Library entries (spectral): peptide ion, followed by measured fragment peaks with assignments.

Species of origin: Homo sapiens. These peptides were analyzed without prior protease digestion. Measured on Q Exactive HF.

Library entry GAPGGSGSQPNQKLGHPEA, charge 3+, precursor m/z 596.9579
127.087	132	?
129.103	607	?
136.061	491	?
155.081	258	?
186.122	288	?
199.109	99	?
203.102	103	?
212.104	151	internal PGG
219.098	153	y2+
227.102	274	y4++
268.103	499	?
316.151	999	y3+
317.150	114	y3+ 13C
327.047	208	?
330.062	228	?
422.207	97	?
444.090	115	?
462.101	827	?
510.232	124	y5+
524.593	200	?
535.249	111	?
537.269	93	y10-NH3++
545.783	245	y10++
546.294	102	?
548.595	128	?
553.235	136	b8-H2O+
554.272	986	y17+++
554.598	533	y17+++ 13C
563.280	95	?
563.659	142	?
571.247	135	b8+
583.271	101	?
584.297	96	?
590.307	112	?
590.643	150	?
590.965	112	p-H2O+++
592.275	111	?
623.306	132	y6+
640.300	93	?
659.350	227	?
664.833	151	?
673.336	372	y13-NH3++
673.826	107	?
721.865	94	?
722.366	129	?
743.362	103	?
743.901	240	?
744.385	153	?
751.400	122	y7+
753.873	202	y15++
754.364	199	y15++ 13C
764.366	187	?
774.369	113	?
775.425	250	?
776.411	116	?
779.372	139	?
782.378	554	y16++
786.833	125	?
787.395	291	?
803.391	118	?
859.388	413	?
860.406	252	?
1090.564	377	y10+
1248.589	93	?
Est. probability: 0.99